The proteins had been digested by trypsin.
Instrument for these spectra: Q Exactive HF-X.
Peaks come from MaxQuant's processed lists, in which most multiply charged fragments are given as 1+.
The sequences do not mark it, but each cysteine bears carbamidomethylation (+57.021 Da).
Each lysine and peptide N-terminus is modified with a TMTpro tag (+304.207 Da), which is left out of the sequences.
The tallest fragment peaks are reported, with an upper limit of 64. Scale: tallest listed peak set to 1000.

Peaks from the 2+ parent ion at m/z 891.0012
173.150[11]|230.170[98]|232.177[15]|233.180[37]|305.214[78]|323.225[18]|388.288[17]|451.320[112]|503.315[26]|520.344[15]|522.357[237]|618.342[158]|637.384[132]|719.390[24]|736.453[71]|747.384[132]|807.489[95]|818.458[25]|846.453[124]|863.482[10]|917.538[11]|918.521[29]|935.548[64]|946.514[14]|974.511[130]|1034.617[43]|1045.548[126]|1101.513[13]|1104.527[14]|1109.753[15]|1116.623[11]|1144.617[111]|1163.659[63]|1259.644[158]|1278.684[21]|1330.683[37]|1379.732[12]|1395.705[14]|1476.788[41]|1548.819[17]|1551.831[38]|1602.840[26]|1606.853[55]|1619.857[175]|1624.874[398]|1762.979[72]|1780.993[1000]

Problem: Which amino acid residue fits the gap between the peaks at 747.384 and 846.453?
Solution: The gap is 99.069, which matches valine (V), residue mass 99.068.

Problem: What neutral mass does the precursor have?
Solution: Neutral mass: 1779.988 Da; formula: (m/z − 1.00728) × 2.

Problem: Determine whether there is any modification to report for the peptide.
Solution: No, there is none to report.

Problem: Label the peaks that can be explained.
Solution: [(305.214, "tag ion"), (451.320, "y1"), (503.315, "b2"), (522.357, "y2"), (618.342, "b3"), (637.384, "y3"), (719.390, "a4"), (736.453, "y4"), (747.384, "b4"), (807.489, "y5"), (818.458, "a5"), (846.453, "b5"), (917.538, "y6-H2O"), (918.521, "y6-NH3"), (935.548, "y6"), (946.514, "a6"), (974.511, "b6"), (1034.617, "y7"), (1045.548, "b7"), (1116.623, "a8"), (1144.617, "b8"), (1163.659, "y8"), (1259.644, "b9"), (1278.684, "y9"), (1330.683, "b10"), (1379.732, "y10"), (1780.993, "precursor")]

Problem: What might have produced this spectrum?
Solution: PTDEVQAVDAK, very strong

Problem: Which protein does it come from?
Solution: Titin (TTN, A0A9F5I8Y1), residues 12967 to 12977.

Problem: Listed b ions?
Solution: b2, b3, b4, b5, b6, b7, b8, b9 and b10.